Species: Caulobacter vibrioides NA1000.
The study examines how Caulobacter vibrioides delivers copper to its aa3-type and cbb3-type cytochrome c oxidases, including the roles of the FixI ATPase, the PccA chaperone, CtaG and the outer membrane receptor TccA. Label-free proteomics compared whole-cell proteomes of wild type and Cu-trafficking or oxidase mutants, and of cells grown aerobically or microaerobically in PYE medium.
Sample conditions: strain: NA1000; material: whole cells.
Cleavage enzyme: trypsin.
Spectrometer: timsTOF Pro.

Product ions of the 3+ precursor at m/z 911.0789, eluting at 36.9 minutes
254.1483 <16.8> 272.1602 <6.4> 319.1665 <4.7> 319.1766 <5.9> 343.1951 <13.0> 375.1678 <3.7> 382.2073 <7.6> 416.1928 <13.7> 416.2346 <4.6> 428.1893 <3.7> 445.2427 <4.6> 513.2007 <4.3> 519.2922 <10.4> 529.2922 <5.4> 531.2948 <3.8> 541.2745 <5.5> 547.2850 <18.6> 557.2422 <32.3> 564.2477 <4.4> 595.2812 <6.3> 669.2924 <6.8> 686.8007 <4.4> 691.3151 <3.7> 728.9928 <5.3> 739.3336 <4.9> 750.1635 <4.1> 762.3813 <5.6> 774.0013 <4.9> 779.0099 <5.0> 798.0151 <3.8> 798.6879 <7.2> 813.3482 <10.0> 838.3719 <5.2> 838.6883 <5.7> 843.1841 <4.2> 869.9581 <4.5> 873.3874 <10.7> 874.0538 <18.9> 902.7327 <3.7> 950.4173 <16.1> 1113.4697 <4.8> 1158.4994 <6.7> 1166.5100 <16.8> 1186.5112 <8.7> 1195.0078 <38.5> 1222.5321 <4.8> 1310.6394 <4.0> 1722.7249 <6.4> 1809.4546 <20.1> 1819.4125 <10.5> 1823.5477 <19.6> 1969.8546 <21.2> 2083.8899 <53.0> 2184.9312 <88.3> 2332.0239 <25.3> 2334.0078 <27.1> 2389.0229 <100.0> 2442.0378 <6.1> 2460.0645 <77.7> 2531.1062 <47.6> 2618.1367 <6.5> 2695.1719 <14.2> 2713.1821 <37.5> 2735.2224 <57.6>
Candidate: LSAAGFTNFTQDHLDYHGSMEAYR (secure)
Elemental formula: C120H171N33O39S
Calculated mass: 2730.2133 Da
Mass error: +0.6 ppm
Backbone bonds with an ion: 12 of 23
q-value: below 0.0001
Taxon: Caulobacter vibrioides
Precursor neutral mass: 2730.215 Da
Order taken from the database: F9-D15, G18-S19, M20-R24
Fragment matches:
  669.2924 y5
  813.3482 y7
  950.4173 y8
  1113.4697 y9
  557.2422 y9++
  1969.8546 y16
  2083.8899 y17
  2184.9312 y18
  2332.0239 y19
  1166.5100 y19++
  2389.0229 y20
  1195.0078 y20++
  2460.0645 y21
  2531.1062 y22
  2618.1367 y23
  873.3874 y23+++
  272.1602 b3
  343.1951 b4
  547.2850 b6
  762.3813 b8
  1186.5112 y20-NH3++
  2442.0378 y21-H2O
  254.1483 b3-H2O
  382.2073 b5-H2O
  519.2922 a6